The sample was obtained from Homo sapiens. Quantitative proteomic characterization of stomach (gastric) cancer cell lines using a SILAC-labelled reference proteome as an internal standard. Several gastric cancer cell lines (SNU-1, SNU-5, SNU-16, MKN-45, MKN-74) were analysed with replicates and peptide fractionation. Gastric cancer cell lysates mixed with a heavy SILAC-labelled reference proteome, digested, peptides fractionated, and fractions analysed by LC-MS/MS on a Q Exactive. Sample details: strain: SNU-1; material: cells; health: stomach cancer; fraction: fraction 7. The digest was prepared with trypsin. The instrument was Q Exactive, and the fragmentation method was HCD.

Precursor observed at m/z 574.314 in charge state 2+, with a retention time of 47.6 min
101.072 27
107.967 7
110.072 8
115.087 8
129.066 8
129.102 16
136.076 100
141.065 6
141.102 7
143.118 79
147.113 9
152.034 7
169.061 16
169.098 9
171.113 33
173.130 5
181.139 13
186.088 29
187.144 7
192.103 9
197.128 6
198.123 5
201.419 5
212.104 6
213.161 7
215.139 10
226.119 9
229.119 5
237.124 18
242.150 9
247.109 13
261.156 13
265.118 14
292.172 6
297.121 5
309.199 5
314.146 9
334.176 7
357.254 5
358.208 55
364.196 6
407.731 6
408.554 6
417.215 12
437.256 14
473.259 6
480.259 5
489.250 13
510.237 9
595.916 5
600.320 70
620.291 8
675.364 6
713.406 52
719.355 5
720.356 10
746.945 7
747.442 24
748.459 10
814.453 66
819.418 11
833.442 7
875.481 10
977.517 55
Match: AVYTLYQQR(+6) - near certain, 99%
Modifications: a heavy SILAC label on R9
Chemical formula: C46[13C]6H80N14O15
Monoisotopic mass: 1146.6129 Da
Protein: Testis-expressed protein 10 (TEX10, Q9NXF1)
Protein's organism: Homo sapiens
Order not shown by the fragments: A1-V2
Assigned peaks:
101.072 imm Q
136.076 imm Y
143.118 a2
171.113 b2
181.139 y1
187.144 TL-28 internal
197.128 TL-18 internal
215.139 TL internal
237.124 YT-28 internal
247.109 YT-18 internal
265.118 YT internal
292.172 y2-17
309.199 y2
334.176 b3
407.731 y6^2+
417.215 b4-18
437.256 y3
480.259 y7-18^2+
600.320 y4
713.406 y5
814.453 y6
977.517 y7